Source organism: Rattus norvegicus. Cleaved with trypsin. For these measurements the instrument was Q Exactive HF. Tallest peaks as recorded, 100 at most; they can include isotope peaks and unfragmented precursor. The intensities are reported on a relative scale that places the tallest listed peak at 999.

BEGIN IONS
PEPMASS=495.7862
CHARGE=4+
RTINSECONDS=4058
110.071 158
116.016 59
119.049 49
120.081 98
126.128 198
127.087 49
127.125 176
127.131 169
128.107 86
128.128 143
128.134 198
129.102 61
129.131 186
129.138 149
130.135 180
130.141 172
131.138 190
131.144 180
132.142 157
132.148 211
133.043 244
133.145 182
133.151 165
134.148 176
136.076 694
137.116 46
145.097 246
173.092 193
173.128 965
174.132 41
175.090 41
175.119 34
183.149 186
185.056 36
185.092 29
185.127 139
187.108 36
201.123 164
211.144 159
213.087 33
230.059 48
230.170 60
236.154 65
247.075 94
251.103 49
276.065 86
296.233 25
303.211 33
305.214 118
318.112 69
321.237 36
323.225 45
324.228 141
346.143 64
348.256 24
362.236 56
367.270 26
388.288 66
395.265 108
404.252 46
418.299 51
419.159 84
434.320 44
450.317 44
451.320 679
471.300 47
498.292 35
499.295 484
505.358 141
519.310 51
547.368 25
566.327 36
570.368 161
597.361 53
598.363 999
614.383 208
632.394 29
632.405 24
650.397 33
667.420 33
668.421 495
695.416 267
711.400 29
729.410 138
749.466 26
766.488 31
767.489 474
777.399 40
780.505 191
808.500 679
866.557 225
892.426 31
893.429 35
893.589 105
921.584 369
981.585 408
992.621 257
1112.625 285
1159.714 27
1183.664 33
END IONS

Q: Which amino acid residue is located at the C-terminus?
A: Lysine, symbol K.

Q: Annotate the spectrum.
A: H immonium = 110.071, tag reporter = 126.128, tag reporter = 127.125, tag reporter = 127.131, tag reporter = 128.128, tag reporter = 128.134, tag reporter = 129.131, tag reporter = 129.138, tag reporter = 130.135, tag reporter = 130.141, tag reporter = 131.138, tag reporter = 131.144, tag reporter = 132.142, tag reporter = 132.148, C(cam) immonium = 133.043, tag reporter = 133.145, tag reporter = 133.151, tag reporter = 134.148, Y immonium = 136.076, int PL-CO = 183.149, int LA = 185.127, int PL = 211.144, int C[Carbamidomethyl]D = 276.065, cleaved tag = 305.214, int PLL = 324.228, b1 = 362.236, int PLLA = 395.265, y1 = 451.320, a2 = 471.300, b2 = 499.295, a3 = 570.368, y2-NH3 = 597.361, b3 = 598.363, y2 = 614.383, a4 = 667.420, b4 = 695.416, y3-H2O = 711.400, y3 = 729.410, a5 = 780.505, b5 = 808.500, a6 = 893.589, b6 = 921.584, b7 = 992.621

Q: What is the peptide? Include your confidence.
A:
1. [TMTpro]-GHVPLLAVC[Carbamidomethyl]DYK[TMTpro]	99%

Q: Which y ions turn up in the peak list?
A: y1, y2 and y3.

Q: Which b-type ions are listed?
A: b1, b2, b3, b4, b5, b6 and b7.